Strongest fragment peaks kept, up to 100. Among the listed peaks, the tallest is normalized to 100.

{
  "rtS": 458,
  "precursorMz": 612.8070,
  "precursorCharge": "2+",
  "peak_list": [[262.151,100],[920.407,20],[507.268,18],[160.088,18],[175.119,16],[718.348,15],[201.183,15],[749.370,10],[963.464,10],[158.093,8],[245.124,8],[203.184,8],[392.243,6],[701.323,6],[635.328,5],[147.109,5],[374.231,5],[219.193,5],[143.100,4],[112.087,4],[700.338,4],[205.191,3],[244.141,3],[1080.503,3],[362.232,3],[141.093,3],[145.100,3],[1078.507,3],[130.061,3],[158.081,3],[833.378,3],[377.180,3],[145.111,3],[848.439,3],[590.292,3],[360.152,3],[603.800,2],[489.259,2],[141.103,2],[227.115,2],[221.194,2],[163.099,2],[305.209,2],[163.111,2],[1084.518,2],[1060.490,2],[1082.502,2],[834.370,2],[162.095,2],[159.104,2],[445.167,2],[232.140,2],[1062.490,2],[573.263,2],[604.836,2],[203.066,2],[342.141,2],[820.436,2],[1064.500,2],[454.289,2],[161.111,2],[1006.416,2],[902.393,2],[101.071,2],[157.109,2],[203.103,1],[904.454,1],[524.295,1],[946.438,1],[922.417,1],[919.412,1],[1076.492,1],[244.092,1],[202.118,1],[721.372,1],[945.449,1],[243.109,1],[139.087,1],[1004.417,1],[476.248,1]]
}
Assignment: [iTRAQ8plex]-SDQNVDSR
Est. probability: 99%
Modified residues: an iTRAQ 8-plex tag on the N-terminus; Elemental formula: C41[13C]7H81N16[15N]O20; Calculated mass: 1223.6049 Da; Bonds covered: 7 of 7; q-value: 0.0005; Measured neutral mass: 1223.599 Da; Peptide ends: one end was not made by the enzyme; Stretches of unproven order: none
Assigned peaks:
ion	m/z
imm Q	101.07
imm R-17	112.09
y1-18	157.11
y1-17	158.09
y1	175.12
int DS	203.07
int QN	243.11
int DQ	244.09
y2-18	244.14
y2-17	245.12
y2	262.15
y3-17	360.15
y3	377.18
b1	392.24
y4	476.25
b2-18	489.26
b2	507.27
y5-17	573.26
y5	590.29
parent-18^2+	603.80
b3	635.33
y6-18	700.34
y6-17	701.32
y6	718.35
b4	749.37
y7	833.38
b5	848.44
b6-18	945.45
b6-17	946.44
b6	963.46

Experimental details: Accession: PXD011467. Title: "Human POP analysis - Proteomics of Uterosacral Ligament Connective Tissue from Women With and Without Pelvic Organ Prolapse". Source species: Homo sapiens. Recorded for this sample: material: uterosacral ligament connective tissue. Digestion was done with trypsin. The data come from Q Exactive.